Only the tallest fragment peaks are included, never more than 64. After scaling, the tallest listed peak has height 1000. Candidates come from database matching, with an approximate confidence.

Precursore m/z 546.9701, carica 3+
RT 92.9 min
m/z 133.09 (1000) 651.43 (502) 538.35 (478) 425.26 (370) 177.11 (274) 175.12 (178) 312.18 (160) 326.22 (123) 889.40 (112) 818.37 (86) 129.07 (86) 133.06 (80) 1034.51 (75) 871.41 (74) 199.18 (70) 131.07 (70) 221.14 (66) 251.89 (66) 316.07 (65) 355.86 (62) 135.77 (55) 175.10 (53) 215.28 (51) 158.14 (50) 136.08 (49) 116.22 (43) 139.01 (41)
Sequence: TPLNNYDAVILLHR, 0.99
Mods: none; Elemental formula: C74H119N21O21; Calculated monoisotopic mass: 1637.8889 Da; Error: -0.3 ppm; Share of listed intensity explained: 49%; Precursor neutral mass: 1637.888 Da
Identified fragments:
m/z 133.09 (1000)(unknown) 651.43 (502)(y5) 538.35 (478)(y4) 425.26 (370)(y3) 177.11 (274)(unknown) 175.12 (178)(y1) 312.18 (160)(y2) 326.22 (123)(y5++) 889.40 (112)(b8) 818.37 (86)(b7) 129.07 (86)(unknown) 133.06 (80)(unknown) 1034.51 (75)(unknown) 871.41 (74)(b8-H2O) 199.18 (70)(unknown) 131.07 (70)(unknown) 221.14 (66)(unknown) 251.89 (66)(unknown) 316.07 (65)(unknown) 355.86 (62)(unknown) 135.77 (55)(unknown) 175.10 (53)(unknown) 215.28 (51)(unknown) 158.14 (50)(unknown) 136.08 (49)(imm Y) 116.22 (43)(unknown) 139.01 (41)(unknown)

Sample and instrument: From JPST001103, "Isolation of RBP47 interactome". Organism(s): Arabidopsis thaliana. Leaf extracts immunoprecipitated with anti-GFP magnetic beads (µMACS), on-bead trypsin digestion, stage-tip desalting; nanoLC C18 (Waters BEH, 25 cm) on Orbitrap Eclipse, DDA HCD, label-free iBAQ quantification in MaxQuant. Experimental condition: material: leaf; extract: anti-GFP immunoprecipitate, on-bead tryptic digest. The protein sample was treated with trypsin for digestion.